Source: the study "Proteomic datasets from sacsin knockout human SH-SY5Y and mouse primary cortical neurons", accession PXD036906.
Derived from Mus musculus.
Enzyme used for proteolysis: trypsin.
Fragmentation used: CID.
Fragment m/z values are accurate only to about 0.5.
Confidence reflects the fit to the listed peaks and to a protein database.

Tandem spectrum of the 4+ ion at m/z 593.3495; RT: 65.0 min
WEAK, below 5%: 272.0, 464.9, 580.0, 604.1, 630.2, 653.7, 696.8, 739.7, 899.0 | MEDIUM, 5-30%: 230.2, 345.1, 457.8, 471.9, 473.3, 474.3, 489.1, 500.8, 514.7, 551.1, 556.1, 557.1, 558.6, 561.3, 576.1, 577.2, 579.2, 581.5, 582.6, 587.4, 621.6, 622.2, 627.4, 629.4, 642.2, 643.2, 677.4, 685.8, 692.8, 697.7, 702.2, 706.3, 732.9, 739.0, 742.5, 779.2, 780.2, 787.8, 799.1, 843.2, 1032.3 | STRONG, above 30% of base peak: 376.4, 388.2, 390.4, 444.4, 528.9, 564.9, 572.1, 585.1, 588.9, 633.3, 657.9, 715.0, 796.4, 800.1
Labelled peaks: 376.4 -> y1; 390.4 -> b5²⁺; 444.4 -> y4²⁺; 471.9 -> b6²⁺; 473.3 -> y2; 474.3 -> y2 iso1; 500.8 -> y5²⁺; 528.9 -> b7²⁺; 557.1 -> b8²⁺ or a3; 564.9 -> y6²⁺; 577.2 -> y11³⁺; 585.1 -> b3; 588.9 -> p-H2O⁴⁺; 621.6 -> b9²⁺; 629.4 -> y7²⁺; 642.2 -> b4; 657.9 -> y8²⁺; 685.8 -> b10²⁺; 715.0 -> y9²⁺; 742.5 -> b11²⁺; 779.2 -> b5; 780.2 -> b5 iso1; 796.4 -> y10²⁺
Putative peptide: (+229.16)-IIEGHYNGEQLGK(+229.16)PK(+229.16)
Confidence: secure, 99%
Mods: a TMT 6/10/11-plex tag on the N-terminus, a TMT 6/10/11-plex tag on K13 and a TMT 6/10/11-plex tag on K15
Explained intensity: 57%
Cleavages seen: 11 of 14
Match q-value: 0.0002
Source protein: Glycerol-3-phosphate acyltransferase 1, mitochondrial (Gpam, Q61586)
Organism: Mus musculus